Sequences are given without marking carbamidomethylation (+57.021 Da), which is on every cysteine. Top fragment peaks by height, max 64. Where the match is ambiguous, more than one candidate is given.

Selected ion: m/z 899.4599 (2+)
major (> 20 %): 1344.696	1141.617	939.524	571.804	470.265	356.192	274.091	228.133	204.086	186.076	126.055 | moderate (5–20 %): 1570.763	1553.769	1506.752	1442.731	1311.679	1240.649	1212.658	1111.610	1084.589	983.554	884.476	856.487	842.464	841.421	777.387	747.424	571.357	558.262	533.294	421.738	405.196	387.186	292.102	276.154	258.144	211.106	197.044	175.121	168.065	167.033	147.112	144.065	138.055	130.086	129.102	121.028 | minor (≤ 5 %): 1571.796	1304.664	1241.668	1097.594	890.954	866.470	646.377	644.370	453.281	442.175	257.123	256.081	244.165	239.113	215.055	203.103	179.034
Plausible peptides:
- VQQMAEQVHTLKEEK	very high, 99%
Calculated monoisotopic mass: 1796.9091 Da; Mass error: -2.1 ppm; Measured neutral mass: 1796.905 Da; Stretches of unproven order: V1-Q2
Annotation: 129.102 y1-H2O; 130.086 y1-NH3; 147.112 y1; 211.106 b2-NH3; 228.133 b2; 258.144 y2-H2O; 276.154 y2; 356.192 b3; 387.186 y3-H2O; 405.196 y3; 533.294 y4; 558.262 b5; 646.377 y5; 747.424 y6; 777.387 y13-NH3 2+; 841.421 y14-NH3 2+; 866.470 y7-H2O; 884.476 y7; 890.954 parent-NH3 2+; 983.554 y8; 1111.610 y9; 1240.649 y10; 1311.679 y11; 1442.731 y12; 1553.769 y13-NH3; 1570.763 y13

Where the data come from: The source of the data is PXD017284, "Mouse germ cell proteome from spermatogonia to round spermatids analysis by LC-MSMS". The biological material was derived from Mus musculus. The protease here was trypsin. Tandem mass spectra were obtained on Q Exactive HF by means of HCD fragmentation.